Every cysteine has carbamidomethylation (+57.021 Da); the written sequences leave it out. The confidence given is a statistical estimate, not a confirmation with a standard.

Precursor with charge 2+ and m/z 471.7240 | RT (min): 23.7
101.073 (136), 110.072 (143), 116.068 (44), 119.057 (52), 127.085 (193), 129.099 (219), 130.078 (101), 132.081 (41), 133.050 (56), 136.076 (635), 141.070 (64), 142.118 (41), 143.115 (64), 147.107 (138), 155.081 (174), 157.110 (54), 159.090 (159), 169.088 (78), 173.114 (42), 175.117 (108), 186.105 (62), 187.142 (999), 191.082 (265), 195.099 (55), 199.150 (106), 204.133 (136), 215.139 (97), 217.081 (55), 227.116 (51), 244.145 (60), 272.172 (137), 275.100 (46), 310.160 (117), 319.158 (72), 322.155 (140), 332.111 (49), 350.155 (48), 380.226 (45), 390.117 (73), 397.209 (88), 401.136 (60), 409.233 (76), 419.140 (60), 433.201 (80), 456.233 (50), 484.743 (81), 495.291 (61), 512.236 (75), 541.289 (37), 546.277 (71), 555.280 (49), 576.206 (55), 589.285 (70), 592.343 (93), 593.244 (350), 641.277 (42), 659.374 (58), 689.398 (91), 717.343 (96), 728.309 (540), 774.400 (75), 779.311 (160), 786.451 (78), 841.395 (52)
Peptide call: TLSEDSYK - 85%; or another sequence or form - 15%
PTMs: none; Formula: C40H63N9O17; Precursor error: -0.8 ppm; Share of listed intensity explained: 34%; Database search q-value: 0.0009; Protein: 14-3-3 protein sigma (SFN, P31947); Protein positions: 207-214; Protein's organism: Homo sapiens; Order not shown by the fragments: S6-K8
Interpreted peaks: 397.209 y3, 512.236 y4, 641.277 y5, 728.309 y6, 841.395 y7, 215.139 b2, 187.142 a2, 332.111 internal SED, 419.140 internal SEDS, 136.076 Y immonium

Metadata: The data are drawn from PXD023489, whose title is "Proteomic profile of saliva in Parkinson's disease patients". The sample was sourced from Homo sapiens. The sample was digested using trypsin. The mass spectrometer used for acquisition was Q Exactive.